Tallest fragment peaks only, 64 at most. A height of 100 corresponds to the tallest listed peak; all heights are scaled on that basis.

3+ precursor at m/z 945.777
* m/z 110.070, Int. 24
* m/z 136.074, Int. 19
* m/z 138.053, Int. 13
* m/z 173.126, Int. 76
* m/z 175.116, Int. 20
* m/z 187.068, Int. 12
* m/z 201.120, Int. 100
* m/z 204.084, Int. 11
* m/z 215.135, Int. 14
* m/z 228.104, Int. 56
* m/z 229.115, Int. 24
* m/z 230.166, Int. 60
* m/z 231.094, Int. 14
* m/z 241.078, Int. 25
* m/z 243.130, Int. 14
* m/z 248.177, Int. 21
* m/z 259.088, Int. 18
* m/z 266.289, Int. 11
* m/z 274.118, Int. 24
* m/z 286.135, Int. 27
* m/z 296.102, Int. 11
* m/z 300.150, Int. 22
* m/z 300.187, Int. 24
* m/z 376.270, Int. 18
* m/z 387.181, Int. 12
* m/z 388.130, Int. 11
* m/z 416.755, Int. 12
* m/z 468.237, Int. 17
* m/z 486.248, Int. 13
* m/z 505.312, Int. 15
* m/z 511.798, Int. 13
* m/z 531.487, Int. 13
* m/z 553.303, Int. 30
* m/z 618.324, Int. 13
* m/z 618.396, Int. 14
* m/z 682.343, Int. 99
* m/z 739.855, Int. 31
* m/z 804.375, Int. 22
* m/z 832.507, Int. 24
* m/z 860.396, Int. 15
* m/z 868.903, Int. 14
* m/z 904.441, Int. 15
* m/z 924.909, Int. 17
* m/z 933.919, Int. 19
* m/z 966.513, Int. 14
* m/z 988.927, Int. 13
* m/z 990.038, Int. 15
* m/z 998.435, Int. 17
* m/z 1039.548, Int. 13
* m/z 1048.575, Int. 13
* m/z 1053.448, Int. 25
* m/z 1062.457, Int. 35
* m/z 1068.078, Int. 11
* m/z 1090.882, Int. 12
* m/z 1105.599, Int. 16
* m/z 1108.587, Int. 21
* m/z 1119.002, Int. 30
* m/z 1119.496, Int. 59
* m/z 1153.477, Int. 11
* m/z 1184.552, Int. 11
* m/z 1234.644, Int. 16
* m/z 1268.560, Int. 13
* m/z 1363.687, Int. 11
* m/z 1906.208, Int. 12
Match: SIVEGIIEEEEEDEEGSESVNK(tmt)R
Reliability: 0.99
Also possible: none
Modifications: a TMT 6/10/11-plex tag on K22 | Bonds covered: 14 of 22 | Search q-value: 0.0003 | Protein match: Protein phosphatase methylesterase 1 (Ppme1, Q8BVQ5) | Location: 249-271 | Species: Mus musculus | Measured neutral mass: 2834.309 Da
Fragment assignments:
173.126 a2
175.116 y1
187.068 internal EG
201.120 b2
215.135 internal IE-CO
229.115 internal VE
230.166 cleaved tag
231.094 internal EE-CO
241.078 internal EE-H2O
243.130 internal IE
259.088 internal EE
286.135 internal VEG
300.150 internal EGI
300.187 b3
388.130 internal EEE
416.755 y5++
468.237 b5-H2O
486.248 b5
553.303 y8++
682.343 y10++
739.855 y11++
804.375 y12++
832.507 y5
868.903 y13++
924.909 y14-NH3++
988.927 y15-H2O++
1048.575 y7
1053.448 y16-H2O++
1062.457 y16++
1105.599 y8
1119.002 y17++
1119.496 y17++ isotope
1234.644 y9
1268.560 y20++
1363.687 y10

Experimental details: Source species: Mus musculus. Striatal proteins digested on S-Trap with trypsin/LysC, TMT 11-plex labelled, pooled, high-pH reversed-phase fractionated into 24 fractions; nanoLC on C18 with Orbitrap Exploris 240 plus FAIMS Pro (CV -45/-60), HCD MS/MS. The sample: run type: fraction series; material: striatum; mixed conditions: vehicle + L-dopa and sitagliptin + L-dopa; fraction: fraction 09. Proteolytic enzyme: trypsin. Instrument = Orbitrap Exploris 240; fragmentation = HCD.